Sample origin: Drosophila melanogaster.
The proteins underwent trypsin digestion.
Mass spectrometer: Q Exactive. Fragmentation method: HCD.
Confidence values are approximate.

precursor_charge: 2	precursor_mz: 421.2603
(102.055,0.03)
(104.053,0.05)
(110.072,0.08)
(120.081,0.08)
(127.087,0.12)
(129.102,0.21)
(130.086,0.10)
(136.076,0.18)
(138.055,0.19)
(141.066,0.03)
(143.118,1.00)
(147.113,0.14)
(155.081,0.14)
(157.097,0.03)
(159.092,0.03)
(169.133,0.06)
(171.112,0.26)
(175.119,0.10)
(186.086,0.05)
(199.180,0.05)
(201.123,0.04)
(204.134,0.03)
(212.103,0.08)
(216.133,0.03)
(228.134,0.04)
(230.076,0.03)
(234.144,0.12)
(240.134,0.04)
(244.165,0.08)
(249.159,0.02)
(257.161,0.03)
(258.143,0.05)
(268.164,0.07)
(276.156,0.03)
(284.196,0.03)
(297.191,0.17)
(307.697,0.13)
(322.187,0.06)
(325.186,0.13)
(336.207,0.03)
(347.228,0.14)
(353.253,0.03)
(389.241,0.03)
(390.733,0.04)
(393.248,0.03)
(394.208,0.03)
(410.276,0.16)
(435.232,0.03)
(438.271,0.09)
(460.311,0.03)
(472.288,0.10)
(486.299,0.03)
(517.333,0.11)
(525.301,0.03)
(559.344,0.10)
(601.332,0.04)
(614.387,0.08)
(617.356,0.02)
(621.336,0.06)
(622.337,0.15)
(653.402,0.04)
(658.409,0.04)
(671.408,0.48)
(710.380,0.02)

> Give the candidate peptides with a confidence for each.
  AVGPGLISK, probability 0.99

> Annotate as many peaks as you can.
a2 (143.118), y7 (671.408), b2 (171.112), y1-H2O (129.102), a4 (297.191), y1 (147.113), internal-GP (155.081), y3 (347.228), y6++ (307.697), b4 (325.186), y2 (234.144), internal-GP-CO (127.087), y5 (517.333), y1-NH3 (130.086), y6 (614.387), internal-GPG (212.103), internal-PGL (268.164), b3 (228.134), y7-H2O (653.402), internal-IS (201.123), internal-GLI (284.196), y7++ (336.207), y2-H2O (216.133), y4 (460.311), internal-VG (157.097)

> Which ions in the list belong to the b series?
b2, b3 and b4.